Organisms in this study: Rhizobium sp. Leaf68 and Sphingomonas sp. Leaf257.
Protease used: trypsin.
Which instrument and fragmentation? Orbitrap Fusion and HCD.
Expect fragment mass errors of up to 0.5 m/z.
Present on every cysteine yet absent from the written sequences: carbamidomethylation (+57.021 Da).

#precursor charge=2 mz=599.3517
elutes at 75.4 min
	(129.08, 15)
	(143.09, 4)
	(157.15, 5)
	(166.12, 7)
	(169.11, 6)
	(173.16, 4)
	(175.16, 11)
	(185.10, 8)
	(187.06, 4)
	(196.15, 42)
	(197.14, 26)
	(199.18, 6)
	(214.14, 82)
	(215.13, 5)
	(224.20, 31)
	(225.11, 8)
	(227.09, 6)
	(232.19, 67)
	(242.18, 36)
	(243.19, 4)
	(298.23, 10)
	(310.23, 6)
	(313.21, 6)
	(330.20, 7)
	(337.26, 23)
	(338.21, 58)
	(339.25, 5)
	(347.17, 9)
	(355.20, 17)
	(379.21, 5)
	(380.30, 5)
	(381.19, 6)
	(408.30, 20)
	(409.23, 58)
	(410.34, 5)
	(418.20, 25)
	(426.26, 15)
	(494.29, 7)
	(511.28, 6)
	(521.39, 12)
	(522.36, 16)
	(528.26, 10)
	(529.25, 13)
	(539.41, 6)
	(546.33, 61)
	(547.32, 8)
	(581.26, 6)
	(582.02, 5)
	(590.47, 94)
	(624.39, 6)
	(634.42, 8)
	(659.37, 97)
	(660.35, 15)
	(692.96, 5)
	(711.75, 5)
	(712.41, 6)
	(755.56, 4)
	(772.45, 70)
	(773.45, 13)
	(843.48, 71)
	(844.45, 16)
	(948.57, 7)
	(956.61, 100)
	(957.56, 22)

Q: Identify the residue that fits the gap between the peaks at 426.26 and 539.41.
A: The peaks are 113.15 apart, matching leucine or isoleucine (L/I) with residue mass 113.08.

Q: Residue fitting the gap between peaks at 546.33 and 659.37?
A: Taking the difference yields 113.04, in agreement with leucine or isoleucine (L/I), residue mass 113.08.

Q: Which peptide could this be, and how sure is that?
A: QILALLQADGR
Probability correct: 99%
Other possibilities: none found

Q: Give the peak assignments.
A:
157.15 y(1)-H2O+
175.16 y(1)+
214.14 a(2)+
224.20 b(2)-H2O+
232.19 y(2)+
242.18 b(2)+
337.26 b(3)-H2O+
338.21 b(3)-NH3+
347.17 y(3)+
355.20 b(3)+
408.30 b(4)-H2O+
409.23 b(4)-NH3+
410.34 b(4)-NH3+ isotope
418.20 y(4)+
426.26 b(4)+
521.39 b(5)-H2O+
522.36 b(5)-NH3+
528.26 y(5)-H2O+
529.25 y(5)-NH3+
539.41 b(5)+
546.33 y(5)+
547.32 y(5)+ isotope
590.47 prec-H2O++
634.42 b(6)-H2O+
659.37 y(6)+
660.35 y(6)+ isotope
772.45 y(7)+
773.45 y(7)+ isotope
843.48 y(8)+
844.45 y(8)+ isotope
948.57 b(9)-H2O+
956.61 y(9)+
957.56 y(9)+ isotope

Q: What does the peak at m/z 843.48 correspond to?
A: m/z 843.48 represents y(8)+, namely the last 8 residues (ALLQADGR), charge 1+.

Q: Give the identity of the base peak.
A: Ion y(9)+ is the peak at m/z 956.61: the last 9 residues (LALLQADGR), charge 1+.